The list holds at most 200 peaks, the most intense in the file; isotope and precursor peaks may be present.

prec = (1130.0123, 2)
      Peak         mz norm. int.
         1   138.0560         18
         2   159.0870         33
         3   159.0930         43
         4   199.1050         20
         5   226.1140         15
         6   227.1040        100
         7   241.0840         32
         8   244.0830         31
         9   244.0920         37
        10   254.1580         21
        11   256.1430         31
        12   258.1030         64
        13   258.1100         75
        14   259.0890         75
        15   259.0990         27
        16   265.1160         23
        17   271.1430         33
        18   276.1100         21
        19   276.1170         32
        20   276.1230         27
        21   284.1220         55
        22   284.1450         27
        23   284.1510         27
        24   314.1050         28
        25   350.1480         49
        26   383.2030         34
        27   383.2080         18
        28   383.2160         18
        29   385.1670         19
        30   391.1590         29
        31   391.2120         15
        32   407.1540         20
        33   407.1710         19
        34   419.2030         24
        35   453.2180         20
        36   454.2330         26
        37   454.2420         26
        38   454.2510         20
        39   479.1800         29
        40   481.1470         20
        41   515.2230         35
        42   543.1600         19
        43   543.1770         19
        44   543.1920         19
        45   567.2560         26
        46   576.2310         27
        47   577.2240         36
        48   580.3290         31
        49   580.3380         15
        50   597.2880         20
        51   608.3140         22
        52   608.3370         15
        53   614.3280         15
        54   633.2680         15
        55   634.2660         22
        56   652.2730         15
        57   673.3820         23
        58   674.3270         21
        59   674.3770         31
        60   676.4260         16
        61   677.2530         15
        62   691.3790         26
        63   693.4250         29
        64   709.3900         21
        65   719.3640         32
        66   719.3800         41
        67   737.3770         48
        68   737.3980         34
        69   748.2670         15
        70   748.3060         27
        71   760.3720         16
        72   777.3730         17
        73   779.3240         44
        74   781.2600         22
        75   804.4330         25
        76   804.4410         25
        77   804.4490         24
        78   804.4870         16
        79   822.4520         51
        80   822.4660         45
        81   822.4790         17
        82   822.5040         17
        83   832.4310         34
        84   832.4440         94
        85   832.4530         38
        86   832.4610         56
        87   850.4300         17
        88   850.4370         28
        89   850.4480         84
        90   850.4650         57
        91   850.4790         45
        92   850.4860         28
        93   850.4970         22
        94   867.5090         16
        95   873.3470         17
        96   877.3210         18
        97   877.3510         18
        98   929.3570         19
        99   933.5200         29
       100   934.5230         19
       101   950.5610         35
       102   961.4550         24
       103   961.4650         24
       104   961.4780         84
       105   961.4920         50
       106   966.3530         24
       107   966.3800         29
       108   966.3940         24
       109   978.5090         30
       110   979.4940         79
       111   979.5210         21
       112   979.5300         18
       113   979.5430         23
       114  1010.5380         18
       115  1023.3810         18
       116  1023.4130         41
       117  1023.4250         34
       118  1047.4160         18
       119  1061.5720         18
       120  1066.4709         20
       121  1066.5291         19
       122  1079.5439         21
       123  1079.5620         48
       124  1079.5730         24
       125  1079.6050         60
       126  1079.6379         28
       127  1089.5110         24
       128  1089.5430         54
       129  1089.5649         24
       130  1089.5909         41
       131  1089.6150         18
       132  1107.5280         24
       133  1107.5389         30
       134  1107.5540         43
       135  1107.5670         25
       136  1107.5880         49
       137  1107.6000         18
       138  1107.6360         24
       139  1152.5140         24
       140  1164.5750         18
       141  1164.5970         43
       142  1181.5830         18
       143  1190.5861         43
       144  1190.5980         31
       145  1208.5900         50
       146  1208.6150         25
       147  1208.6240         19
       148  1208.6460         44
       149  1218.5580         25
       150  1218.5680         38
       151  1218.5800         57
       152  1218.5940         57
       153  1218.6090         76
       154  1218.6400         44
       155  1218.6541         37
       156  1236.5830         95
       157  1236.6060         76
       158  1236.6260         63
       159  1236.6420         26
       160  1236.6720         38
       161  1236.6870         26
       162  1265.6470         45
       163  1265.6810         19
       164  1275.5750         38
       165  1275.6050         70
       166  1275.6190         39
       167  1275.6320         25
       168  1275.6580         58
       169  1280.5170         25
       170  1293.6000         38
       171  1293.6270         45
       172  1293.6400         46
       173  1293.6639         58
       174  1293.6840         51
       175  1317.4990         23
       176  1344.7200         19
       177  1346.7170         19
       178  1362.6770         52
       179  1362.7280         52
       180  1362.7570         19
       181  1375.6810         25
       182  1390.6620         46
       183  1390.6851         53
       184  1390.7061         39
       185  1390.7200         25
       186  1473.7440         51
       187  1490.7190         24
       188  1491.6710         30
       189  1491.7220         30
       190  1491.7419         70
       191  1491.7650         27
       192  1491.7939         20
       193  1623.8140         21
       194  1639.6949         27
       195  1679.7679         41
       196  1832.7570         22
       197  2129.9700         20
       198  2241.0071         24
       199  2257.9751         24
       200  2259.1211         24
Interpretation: EPRAPWIEQEGPEYWDQE
Probability correct: 99%
Chemical formula: C102H139N25O34
Monoisotopic mass: 2257.9916 Da
Intensity explained: 25%
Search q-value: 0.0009
Organism: Homo sapiens
Stretches of unproven order: P5-W6, Q17-E18
Peaks accounted for: 276.12 -> y2 +QE, 391.16 -> y3 +D, 577.22 -> y4 +W, 966.38 -> y7 +PEY, 1023.41 -> y8 +G, 1280.52 -> y10 +QE, 2129.97 -> y17, 227.10 -> b2 +EP, 383.20 -> b3 +R, 454.24 -> b4 +A, 737.38 -> b6 +PW, 850.47 -> b7 +I, 979.49 -> b8 +E, 1107.55 -> b9 +Q, 1236.61 -> b10 +E, 1293.63 -> b11 +G, 1390.69 -> b12 +P, 760.37 -> b13++ +E, 258.11 -> y2-H2O, 259.09 -> y2-NH3, 719.36 -> b6-H2O, 832.44 -> b7-H2O, 961.49 -> b8-H2O, 1089.54 -> b9-H2O, 1218.59 -> b10-H2O, 1275.61 -> b11-H2O, 199.11 -> a2, 709.39 -> a6, 822.47 -> a7, 1079.56 -> a9, 1208.62 -> a10, 1265.65 -> a11, 1362.68 -> a12, 284.12 -> internal-EGP, 608.34 -> internal-PRAPW, 159.09 -> immonium W

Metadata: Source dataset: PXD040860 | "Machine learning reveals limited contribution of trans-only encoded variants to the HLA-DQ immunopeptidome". Material from Homo sapiens was analysed. Conditions of this sample: run type: fraction series; strain: IHW09063; material: HLA-homozygous B lymphoblastoid cells; medium: RPMI with 15% fetal bovine serum and sodium pyruvate; extract: HLA-DQ-bound peptides (SPVL3 antibody affinity eluate); fraction: RP-HPLC fraction 23. No enzymatic digestion preceded the measurement of these peptides. Instrument: TripleTOF 5600.